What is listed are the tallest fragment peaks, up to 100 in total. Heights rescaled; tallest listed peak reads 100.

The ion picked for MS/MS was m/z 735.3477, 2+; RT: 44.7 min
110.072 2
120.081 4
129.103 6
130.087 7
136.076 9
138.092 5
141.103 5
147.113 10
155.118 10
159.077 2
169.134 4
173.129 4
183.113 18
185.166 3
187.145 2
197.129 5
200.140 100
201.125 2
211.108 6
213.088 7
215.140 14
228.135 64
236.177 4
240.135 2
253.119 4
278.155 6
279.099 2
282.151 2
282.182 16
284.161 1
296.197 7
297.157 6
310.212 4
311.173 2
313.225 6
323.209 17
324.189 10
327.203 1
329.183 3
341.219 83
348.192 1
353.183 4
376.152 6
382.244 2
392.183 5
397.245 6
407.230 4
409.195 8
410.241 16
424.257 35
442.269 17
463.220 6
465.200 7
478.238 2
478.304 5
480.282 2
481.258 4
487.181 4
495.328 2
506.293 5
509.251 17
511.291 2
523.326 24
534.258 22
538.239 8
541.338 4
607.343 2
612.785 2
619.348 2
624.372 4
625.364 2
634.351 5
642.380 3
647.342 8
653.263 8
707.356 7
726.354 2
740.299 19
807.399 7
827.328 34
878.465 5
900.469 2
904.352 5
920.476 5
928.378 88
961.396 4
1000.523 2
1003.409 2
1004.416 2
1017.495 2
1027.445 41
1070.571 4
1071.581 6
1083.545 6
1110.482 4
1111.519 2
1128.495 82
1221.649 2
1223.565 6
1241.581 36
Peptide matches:
1. NLLTVTSSDEMMK with an M+1 precursor (confidence 0.90)
Modifications: none
Theoretical neutral mass: 1467.6949 Da
Matched intensity: 72%
Precursor neutral mass: 1468.681 Da (M+1 peak)
Explained peaks:
y1	147.113
y2	278.155
y3	409.195
y4	538.239
y5	653.263
y6	740.299
y7	827.328
y8	928.378
y9	1027.445
y10	1128.495
y11	1241.581
b2	228.135
b3	341.219
b4	442.269
b5	541.338
b6	642.380
y1-18	129.103
y1-17	130.087
y10-18	1110.482
y11-18	1223.565
y11-17^2+	612.785
b2-17	211.108
b3-18	323.209
b3-17	324.189
b4-18	424.257
b5-18	523.326
b6-18	624.372
b6-17	625.364
a2	200.140
a3	313.225
TV-28 internal	173.129
TV-18 internal	183.113
LT-28 internal	187.145
LT-18 internal	197.129
TV internal	201.125
LT internal	215.140

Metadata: The sample was sourced from Homo sapiens. Digest: trypsin. Fragmentation method: HCD.